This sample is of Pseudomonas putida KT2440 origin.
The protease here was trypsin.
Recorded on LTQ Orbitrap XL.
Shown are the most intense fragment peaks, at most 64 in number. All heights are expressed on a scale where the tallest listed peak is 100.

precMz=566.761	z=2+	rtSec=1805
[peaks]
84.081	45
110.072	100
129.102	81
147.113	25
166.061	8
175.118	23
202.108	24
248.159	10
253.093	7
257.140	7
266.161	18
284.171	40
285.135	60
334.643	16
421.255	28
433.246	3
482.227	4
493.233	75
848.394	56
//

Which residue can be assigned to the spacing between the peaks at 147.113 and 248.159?
Gap 101.046: threonine (T), residue mass 101.048.

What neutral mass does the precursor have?
1131.507 Da, which is the difference m/z − 1.00728 multiplied by 2.

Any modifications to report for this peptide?
No, none to report.

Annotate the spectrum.
84.08 immonium K-NH3 | 110.07 immonium H | 129.10 y1-H2O | 147.11 y1 | 248.16 y2 | 253.09 internal HD | 257.14 a2 | 285.14 b2 | 433.25 y4 | 493.23 y8 2+ | 848.39 y7

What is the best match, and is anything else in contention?
FHDHYGQTK [99%]

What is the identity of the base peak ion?
The annotation at m/z 110.072 is immonium H, which stands for the immonium ion of histidine.

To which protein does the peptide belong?
3-beta hydroxysteroid dehydrogenase/isomerase family protein (PP_0918, Q88PD2), residues 134 to 142.

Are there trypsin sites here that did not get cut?
None present.

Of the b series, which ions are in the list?
b2.